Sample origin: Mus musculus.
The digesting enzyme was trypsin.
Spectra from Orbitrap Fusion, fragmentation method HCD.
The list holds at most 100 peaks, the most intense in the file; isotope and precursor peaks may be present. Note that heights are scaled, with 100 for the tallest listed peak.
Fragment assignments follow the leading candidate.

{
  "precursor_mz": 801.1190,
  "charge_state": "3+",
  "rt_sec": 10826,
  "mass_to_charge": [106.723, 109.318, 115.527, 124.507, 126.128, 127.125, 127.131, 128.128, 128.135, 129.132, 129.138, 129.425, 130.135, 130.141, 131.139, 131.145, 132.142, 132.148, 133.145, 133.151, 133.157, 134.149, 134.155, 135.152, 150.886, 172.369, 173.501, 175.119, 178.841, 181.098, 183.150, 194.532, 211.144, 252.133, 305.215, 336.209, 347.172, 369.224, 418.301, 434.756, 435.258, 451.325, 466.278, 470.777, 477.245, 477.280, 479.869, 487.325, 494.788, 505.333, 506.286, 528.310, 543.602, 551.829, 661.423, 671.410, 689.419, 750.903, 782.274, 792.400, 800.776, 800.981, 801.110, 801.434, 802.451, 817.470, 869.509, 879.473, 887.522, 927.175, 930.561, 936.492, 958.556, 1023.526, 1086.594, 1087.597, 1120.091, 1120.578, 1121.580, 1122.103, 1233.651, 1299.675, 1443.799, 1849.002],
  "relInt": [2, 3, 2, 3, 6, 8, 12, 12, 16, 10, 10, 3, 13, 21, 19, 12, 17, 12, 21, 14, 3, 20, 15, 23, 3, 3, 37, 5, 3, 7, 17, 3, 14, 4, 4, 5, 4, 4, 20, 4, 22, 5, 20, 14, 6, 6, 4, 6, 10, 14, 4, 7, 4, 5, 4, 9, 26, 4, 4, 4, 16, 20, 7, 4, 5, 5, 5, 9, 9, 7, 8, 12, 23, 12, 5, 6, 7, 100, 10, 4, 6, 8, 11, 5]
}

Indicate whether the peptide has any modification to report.
Yes, it carries a TMTpro tag on the N-terminus.

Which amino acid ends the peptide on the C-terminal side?
R, that is, arginine.

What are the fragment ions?
126.13 [tag reporter], 127.13 [tag reporter], 127.13 [tag reporter], 128.13 [tag reporter], 128.14 [tag reporter], 129.13 [tag reporter], 129.14 [tag reporter], 130.14 [tag reporter], 130.14 [tag reporter], 131.14 [tag reporter], 131.15 [tag reporter], 132.14 [tag reporter], 132.15 [tag reporter], 133.15 [tag reporter], 133.15 [tag reporter], 133.16 [tag reporter], 134.15 [tag reporter], 134.16 [tag reporter], 135.15 [tag reporter], 175.12 [y1+], 183.15 [PI-CO internal], 211.14 [PI internal], 305.22 [whole tag], 369.22 [y3+], 418.30 [b1+], 466.28 [y4+], 487.33 [b2-H2O+], 505.33 [b2+], 661.42 [a4+], 671.41 [b4-H2O+], 689.42 [b4+], 869.51 [b6-H2O+], 879.47 [y8+], 887.52 [b6+], 930.56 [a7+], 936.49 [y9+], 958.56 [b7+], 1023.53 [y10+], 1120.58 [y11+], 1121.58 [y11+ M+1], 1443.80 [y14+]

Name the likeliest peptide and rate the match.
1. [TMTpro]-LSPSPTAPILPSGPSTQPPPR: 99%

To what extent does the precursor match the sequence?
By calculation the m/z is 801.1185, which means an error of +0.6 ppm.

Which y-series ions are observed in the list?
y1, y3, y4, y8, y9, y10, y11 and y14.